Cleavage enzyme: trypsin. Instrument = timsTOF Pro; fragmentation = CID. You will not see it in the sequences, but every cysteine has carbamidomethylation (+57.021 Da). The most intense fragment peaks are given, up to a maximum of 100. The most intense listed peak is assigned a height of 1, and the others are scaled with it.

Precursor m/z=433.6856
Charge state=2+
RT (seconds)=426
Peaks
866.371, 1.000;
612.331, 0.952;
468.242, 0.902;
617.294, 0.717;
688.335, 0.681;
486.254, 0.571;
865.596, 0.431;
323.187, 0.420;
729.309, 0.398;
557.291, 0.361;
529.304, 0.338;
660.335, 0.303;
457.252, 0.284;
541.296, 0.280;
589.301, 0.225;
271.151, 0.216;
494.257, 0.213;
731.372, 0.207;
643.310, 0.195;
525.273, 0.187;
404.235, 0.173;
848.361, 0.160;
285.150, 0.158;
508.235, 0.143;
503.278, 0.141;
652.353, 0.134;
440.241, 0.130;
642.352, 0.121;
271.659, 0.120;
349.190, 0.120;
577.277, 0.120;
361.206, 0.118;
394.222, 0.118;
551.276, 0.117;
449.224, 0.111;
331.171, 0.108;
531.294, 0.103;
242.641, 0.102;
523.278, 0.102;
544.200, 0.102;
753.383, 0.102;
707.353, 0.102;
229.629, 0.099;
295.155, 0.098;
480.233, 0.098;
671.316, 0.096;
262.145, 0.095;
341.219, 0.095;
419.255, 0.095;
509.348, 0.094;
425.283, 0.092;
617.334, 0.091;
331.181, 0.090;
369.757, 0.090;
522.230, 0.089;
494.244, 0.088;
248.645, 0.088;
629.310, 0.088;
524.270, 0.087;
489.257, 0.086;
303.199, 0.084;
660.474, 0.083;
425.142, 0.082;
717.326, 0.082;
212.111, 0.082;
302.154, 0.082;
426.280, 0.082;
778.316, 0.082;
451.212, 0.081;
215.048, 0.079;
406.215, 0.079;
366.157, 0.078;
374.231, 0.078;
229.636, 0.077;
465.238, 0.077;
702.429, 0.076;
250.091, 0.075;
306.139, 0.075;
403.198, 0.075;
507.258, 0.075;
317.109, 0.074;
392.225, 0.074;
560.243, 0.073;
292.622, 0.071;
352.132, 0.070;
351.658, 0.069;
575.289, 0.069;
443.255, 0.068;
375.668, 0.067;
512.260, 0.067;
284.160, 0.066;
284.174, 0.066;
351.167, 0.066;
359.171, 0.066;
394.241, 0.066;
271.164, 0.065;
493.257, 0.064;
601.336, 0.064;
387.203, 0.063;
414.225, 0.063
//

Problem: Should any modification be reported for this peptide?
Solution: No modification to report.

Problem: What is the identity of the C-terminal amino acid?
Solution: Cysteine, written C.

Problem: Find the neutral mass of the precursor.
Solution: The expression (m/z − 1.00728) × 2 evaluates to 865.357 Da.

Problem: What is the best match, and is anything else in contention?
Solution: {"HGKYMAC": "90%"}

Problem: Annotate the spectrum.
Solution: y2 250.091, b3 323.187, internal-YMA 366.157, b4-H2O 468.242, internal-GKYM 480.233, b4 486.254, y4 544.200, a5 589.301, b5 617.294, a6 660.335, b6-NH3 671.316, b6 688.335, y6 729.309

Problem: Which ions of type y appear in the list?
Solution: y2, y4 and y6.